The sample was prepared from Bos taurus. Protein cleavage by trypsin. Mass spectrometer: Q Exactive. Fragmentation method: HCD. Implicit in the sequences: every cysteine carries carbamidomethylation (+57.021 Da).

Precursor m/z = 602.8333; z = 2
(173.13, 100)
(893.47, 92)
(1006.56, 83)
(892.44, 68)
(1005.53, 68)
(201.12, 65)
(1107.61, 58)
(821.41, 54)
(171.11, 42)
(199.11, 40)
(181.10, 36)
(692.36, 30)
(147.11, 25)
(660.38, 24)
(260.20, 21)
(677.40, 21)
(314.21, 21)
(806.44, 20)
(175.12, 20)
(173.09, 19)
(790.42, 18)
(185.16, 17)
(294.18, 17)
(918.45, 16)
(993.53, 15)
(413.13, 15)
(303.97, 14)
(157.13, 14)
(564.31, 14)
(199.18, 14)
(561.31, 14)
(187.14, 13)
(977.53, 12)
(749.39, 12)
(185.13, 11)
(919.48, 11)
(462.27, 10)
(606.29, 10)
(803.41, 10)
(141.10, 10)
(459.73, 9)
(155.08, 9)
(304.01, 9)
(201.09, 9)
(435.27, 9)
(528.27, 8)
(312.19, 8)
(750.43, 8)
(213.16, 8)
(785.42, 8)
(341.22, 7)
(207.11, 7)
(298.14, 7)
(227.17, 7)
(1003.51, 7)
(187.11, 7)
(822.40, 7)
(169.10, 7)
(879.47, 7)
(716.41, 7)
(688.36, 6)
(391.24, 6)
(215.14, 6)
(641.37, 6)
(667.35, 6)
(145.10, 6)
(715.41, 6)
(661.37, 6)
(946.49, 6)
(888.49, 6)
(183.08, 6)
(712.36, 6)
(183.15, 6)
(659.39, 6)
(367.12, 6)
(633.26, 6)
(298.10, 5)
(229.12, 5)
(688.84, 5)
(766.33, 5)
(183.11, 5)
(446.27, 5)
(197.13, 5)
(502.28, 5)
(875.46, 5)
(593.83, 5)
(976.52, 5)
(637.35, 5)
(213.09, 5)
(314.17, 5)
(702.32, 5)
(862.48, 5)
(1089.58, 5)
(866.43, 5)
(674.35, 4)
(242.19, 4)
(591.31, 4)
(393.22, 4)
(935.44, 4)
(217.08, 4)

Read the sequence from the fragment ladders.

With m/z 602.8333 and charge 2+, the precursor has a neutral mass of 1203.652 Da.

y-ion series, C-terminus onward, starting at 19.018 (water plus a proton):
y1 175.12: +156.10 = R
y3 435.27: +260.15 = possibly F + L/I
y4 564.31: +129.04 = E
y5 677.40: +113.09 = L/I
y6 806.44: +129.04 = E
y7 893.47: +87.03 = S
y8 1006.56: +113.09 = L/I
y9 1107.61: +101.05 = T
From the last y ion to the whole peptide (MH+): 97.05 = P

The b series goes from the N-terminus, and its starting value is a proton (1.007):
b2 199.11: +198.10 = possibly P + T
b3 312.19: +113.08 = L/I
b5 528.27: +216.08 = possibly D + T, or E + S

From these steps alone: PTLSELE(260.15 Da)R. L is written for L/I.

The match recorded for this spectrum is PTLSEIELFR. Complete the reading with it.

The gap of 260.15 is LF, calculated 260.152.
Calculated mass 1203.650 Da; observed 1203.652 Da.

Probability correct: 0.99
Assigned peaks:
893.47,y7
1006.56,y8
1107.61,y9
171.11,a2
199.11,b2
181.10,b2-18
677.40,y5
806.44,y6
175.12,y1
294.18,b3-18
564.31,y4
435.27,y3
528.27,b5
312.19,b3
659.39,y5-18
875.46,y7-18
593.83,precursor-18^2